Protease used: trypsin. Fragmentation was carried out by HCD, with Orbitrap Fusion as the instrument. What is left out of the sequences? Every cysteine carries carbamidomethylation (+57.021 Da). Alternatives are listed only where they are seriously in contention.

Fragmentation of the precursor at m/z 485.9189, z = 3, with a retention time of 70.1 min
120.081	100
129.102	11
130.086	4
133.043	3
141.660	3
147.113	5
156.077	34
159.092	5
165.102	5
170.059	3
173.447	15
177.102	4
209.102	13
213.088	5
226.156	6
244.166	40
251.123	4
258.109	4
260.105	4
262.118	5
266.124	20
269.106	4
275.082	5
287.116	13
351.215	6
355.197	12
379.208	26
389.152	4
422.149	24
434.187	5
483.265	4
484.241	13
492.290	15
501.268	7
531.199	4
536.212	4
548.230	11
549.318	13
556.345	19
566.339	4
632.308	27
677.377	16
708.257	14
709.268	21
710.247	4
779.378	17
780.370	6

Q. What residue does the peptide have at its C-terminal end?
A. Lysine, K.

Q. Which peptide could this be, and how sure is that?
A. {"AHGLIGQFMQEPK": "99%"}

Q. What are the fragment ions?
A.
m/z 147.113: y1
m/z 244.166: y2
m/z 501.268: y4
m/z 632.308: y5
m/z 779.378: y6
m/z 209.102: b2
m/z 266.124: b3
m/z 379.208: b4
m/z 492.290: b5
m/z 549.318: b6
m/z 677.377: b7
m/z 129.102: y1-H2O
m/z 130.086: y1-NH3
m/z 226.156: y2-H2O
m/z 355.197: y3-H2O
m/z 483.265: y4-H2O
m/z 484.241: y4-NH3
m/z 351.215: a4
m/z 258.109: int QE
m/z 260.105: int MQ
m/z 389.152: int MQE
m/z 120.081: imm. F